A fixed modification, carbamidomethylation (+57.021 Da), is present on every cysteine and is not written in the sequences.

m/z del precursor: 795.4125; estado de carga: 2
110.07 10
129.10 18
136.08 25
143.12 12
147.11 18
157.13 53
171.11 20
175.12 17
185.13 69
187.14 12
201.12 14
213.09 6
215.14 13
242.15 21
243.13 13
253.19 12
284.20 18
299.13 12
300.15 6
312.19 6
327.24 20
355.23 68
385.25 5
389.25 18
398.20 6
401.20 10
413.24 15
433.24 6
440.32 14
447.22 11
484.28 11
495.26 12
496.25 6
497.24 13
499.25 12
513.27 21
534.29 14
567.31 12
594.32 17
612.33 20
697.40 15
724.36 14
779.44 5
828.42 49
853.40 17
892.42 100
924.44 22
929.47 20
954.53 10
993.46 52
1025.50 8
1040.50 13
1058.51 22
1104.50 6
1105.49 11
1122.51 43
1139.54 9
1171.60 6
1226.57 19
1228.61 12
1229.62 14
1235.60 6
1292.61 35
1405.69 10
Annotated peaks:
129.10 → y1-H2O
143.12 → IG-CO internal
147.11 → y1
157.13 → a2
171.11 → IG internal
185.13 → b2
201.12 → y2-NH3
215.14 → LE-CO internal
243.13 → LE internal
284.20 → IIG internal
300.15 → GLE internal
327.24 → a4
355.23 → b4
401.20 → GLET internal
413.24 → IGLE internal
433.24 → y5
497.24 → y10 2+
534.29 → y6
828.42 → y9-CH4SO
892.42 → y9
929.47 → y10-CH4SO
993.46 → y10
1058.51 → y11-CH4SO
1104.50 → y11-H2O
1122.51 → y11
1171.60 → y12-CH4SO
1228.61 → y13-CH4SO
1229.62 → y13-CH4SO iso1
1235.60 → y12
1292.61 → y13
1405.69 → y14
ID: AIIGLETPNM(ox)TGGTAK
Certainty: almost certain, 98%
Other candidates: none found
Mass error: -1.6 ppm; Bond coverage: 9 of 15; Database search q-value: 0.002; Observed mass: 1588.810 Da; Specificity: one end was not made by the enzyme

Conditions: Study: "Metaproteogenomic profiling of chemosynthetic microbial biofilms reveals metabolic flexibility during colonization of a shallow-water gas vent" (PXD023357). Sample details: organism: microbial mat metagenome (Epsilon- and Gammaproteobacteria); material: filamentous microbial biofilm; setting: shallow-water marine gas vent, about 3 m depth; extract: total protein, Laemmli buffer and urea, in-gel trypsin digest; method: label-free nanoLC-MS/MS, C18, Q Exactive HF, data-dependent acquisition. The proteins had been digested by trypsin.